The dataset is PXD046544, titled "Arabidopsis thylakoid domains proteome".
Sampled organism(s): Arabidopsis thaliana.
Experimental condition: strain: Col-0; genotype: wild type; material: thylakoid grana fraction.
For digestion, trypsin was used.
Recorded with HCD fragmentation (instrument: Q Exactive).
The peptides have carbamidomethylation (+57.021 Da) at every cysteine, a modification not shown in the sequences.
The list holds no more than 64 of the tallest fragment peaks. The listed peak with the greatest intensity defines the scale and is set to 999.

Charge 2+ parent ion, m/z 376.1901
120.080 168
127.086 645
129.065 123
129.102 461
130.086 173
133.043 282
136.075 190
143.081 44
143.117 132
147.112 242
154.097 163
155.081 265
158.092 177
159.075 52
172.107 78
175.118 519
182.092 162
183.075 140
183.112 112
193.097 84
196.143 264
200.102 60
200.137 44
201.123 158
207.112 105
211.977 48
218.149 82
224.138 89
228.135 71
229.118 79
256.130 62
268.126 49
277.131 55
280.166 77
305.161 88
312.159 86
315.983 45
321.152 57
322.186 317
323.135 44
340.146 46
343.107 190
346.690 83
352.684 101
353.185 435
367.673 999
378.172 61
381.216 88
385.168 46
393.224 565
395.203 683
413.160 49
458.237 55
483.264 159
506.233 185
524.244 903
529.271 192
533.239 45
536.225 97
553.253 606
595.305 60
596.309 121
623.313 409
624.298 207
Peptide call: GAVEGYR
How sure: 90%
Modified residues: none | Formula: C32H50N10O11 | Theoretical neutral mass: 750.3661 Da | Precursor mass error: -0.5 ppm | Share of listed intensity explained: 36% | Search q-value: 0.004 | Specificity: one end was not made by the enzyme
Ion assignments: 175.12 y1, 395.20 y3, 524.24 y4, 623.31 y5, 312.16 y5(2+), 129.07 b2, 228.14 b3, 158.09 y1-NH3, 321.15 y2-NH3, 378.17 y3-NH3, 506.23 y4-H2O, 200.14 a3, 367.67 precursor-NH3(2+), 136.08 imm Y